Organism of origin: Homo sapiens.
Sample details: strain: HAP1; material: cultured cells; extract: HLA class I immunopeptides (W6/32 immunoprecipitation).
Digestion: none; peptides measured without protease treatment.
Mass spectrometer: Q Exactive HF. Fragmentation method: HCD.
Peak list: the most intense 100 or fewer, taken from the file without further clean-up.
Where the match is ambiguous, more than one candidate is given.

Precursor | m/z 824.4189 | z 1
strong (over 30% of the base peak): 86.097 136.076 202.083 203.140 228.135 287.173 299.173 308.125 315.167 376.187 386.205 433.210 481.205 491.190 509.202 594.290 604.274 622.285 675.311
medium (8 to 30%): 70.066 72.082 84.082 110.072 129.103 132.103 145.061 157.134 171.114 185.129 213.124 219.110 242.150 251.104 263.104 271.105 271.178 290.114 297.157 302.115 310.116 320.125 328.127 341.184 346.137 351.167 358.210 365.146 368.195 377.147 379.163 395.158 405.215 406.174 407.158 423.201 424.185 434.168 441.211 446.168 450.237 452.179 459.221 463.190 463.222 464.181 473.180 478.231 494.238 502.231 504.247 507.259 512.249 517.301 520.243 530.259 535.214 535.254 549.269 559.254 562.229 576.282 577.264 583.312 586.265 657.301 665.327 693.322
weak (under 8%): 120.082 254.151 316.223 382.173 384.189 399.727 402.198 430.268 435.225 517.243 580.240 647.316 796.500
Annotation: 132.103 [y1] | 203.140 [y2] | 316.223 [y3] | 430.268 [y5] | 517.301 [y6] | 145.061 [b2] | 308.125 [b3] | 395.158 [b4] | 452.179 [b5] | 509.202 [b6] | 622.285 [b7] | 693.322 [b8] | 185.129 [y2-H2O] | 377.147 [b4-H2O] | 434.168 [b5-H2O] | 491.190 [b6-H2O] | 604.274 [b7-H2O] | 675.311 [b8-H2O] | 424.185 [a5] | 481.205 [a6] | 594.290 [a7] | 665.327 [a8] | 202.083 [int SGG] | 228.135 [int GGL] | 242.150 [int GLA] | 299.173 [int GGLA] | 315.167 [int SGGL] | 365.146 [int GYSG] | 86.097 [L/I immonium] | 136.076 [Y immonium]
Proposed peptides:
* SGYSGGLAL - very high, 99%
Modified residues: none
Precursor mass error: +4.9 ppm
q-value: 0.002
Organism: Homo sapiens
Neutral mass: 823.412 Da